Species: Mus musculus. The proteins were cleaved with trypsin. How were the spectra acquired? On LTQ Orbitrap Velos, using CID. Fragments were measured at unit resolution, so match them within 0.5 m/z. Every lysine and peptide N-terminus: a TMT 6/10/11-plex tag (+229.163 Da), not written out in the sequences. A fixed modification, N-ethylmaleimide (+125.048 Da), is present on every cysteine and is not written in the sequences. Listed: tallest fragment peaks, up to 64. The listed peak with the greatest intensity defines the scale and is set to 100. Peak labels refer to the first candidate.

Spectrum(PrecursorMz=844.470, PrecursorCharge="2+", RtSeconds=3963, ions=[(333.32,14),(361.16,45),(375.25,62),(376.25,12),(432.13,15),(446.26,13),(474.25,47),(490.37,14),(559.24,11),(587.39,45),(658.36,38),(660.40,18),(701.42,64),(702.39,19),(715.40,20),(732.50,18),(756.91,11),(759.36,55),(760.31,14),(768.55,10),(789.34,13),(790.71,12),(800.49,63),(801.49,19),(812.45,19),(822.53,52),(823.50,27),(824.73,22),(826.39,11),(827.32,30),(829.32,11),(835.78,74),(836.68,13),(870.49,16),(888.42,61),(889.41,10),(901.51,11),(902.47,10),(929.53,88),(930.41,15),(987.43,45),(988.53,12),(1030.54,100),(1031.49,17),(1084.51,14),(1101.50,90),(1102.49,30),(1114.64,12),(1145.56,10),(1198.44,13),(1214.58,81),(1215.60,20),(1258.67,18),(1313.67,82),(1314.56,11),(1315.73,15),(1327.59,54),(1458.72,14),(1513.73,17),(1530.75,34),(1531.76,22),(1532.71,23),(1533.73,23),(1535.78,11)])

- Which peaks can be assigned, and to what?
  375.25: y3+, 490.37: y4+, 658.36: y6+, 759.36: y7+, 888.42: y8+, 987.43: y9+, 1101.50: y10+, 1214.58: y11+, 1327.59: y12+, 361.16: b1+, 474.25: b2+, 587.39: b3+, 701.42: b4+, 800.49: b5+, 929.53: b6+, 1030.54: b7+, 1313.67: b10+, 1513.73: b12+, 1084.51: y10-NH3+, 333.32: a1+, 446.26: a2+, 559.24: a3+, 901.51: a6+, 835.78: p-H2O++, 376.25: y3+ 13C, 702.39: b4+ 13C, 760.31: y7+ 13C, 801.49: b5+ 13C, 889.41: y8+ 13C, 930.41: b6+ 13C, 988.53: y9+ 13C, 1031.49: b7+ 13C, 1102.49: y10+ 13C, 1215.60: y11+ 13C, 1314.56: b10+ 13C

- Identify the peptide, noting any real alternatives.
    MLLNVETPADVTR (99%)

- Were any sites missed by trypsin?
  Missed cleavages: none.

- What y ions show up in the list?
  y3, y4, y6, y7, y8, y9, y10, y11 and y12.

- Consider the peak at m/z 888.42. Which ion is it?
  You are looking at y8+ at m/z 888.42, which corresponds to the last 8 residues (ETPADVTR), charge 1+.